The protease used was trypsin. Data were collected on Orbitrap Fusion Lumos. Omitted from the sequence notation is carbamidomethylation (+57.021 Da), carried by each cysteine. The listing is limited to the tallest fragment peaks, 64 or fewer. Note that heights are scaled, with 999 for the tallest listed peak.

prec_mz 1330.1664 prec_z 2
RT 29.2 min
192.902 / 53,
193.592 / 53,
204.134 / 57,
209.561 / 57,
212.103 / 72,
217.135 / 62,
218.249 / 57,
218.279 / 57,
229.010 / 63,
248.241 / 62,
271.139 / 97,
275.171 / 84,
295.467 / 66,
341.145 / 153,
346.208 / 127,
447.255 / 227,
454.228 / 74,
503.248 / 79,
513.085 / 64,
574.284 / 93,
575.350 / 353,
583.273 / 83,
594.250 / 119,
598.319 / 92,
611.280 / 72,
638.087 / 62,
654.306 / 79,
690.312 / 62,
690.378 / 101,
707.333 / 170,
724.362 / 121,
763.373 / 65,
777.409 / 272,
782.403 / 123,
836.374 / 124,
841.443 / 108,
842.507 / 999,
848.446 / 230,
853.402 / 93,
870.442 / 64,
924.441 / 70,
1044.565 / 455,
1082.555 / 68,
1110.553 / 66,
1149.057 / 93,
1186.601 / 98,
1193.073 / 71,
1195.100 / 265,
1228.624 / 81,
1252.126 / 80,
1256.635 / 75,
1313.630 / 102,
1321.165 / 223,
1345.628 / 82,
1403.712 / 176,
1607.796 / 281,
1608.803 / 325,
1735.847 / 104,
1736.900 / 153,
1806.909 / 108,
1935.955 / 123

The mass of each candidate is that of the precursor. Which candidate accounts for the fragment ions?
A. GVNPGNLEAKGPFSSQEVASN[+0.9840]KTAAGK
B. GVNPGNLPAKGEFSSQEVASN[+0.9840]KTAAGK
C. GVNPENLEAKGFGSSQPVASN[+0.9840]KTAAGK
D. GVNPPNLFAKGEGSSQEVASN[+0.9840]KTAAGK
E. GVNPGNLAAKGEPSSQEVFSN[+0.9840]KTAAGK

Candidate C. Count of matched b and y ions: 14 for A, 14 for B, 21 for C, 13 for D and 13 for E.

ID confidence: firm
Peaks accounted for:
204.134 y2
212.103 internal NP
271.139 b3
275.171 y3
341.145 internal NPE
346.208 y4
447.255 y5
454.228 internal PENL
575.350 y6
583.273 internal PENLE
594.250 b6-NH3
598.319 internal PVASN[+0.9840]K
611.280 b6
654.306 internal PENLEA
690.378 y7
707.333 b7-NH3
724.362 b7
777.409 y8
836.374 b8-NH3
848.446 y9
853.402 b8
924.441 b9
1044.565 y11
1149.057 b23-NH3++
1186.601 y24-NH3++
1193.073 b24++
1195.100 y24++
1228.624 a12
1252.126 y25++
1256.635 b12
1321.165 precursor-H2O++
1403.712 y15
1607.796 y17
1608.803 y17 13C
1935.955 y20